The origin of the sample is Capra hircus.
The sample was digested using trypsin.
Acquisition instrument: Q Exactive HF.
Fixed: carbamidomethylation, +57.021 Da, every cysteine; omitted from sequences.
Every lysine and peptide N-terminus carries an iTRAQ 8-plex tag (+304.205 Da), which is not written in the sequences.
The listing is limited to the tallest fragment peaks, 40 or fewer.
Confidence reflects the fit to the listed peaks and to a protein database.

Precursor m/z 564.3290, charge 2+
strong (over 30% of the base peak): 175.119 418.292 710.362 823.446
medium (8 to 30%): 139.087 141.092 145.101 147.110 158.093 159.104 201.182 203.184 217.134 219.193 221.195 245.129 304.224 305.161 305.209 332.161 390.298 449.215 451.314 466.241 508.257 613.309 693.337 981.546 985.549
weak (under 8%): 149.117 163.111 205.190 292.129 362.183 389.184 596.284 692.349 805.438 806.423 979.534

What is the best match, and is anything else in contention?
1. LPFSGFR | 95%

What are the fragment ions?
175.119 [y1]; 466.241 [y4]; 613.309 [y5]; 710.362 [y6]; 418.292 [b1]; 158.093 [y1-NH3]; 305.161 [y2-NH3]; 362.183 [y3-NH3]; 449.215 [y4-NH3]; 596.284 [y5-NH3]; 692.349 [y6-H2O]; 693.337 [y6-NH3]; 390.298 [a1]; 217.134 [PF-CO internal]; 245.129 [PF internal]; 292.129 [FSG internal]; 332.161 [PFS internal]; 389.184 [PFSG internal]

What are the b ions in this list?
b1.

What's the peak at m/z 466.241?
m/z 466.241 is labelled y4, which refers to the last 4 residues (SGFR), charge 1+.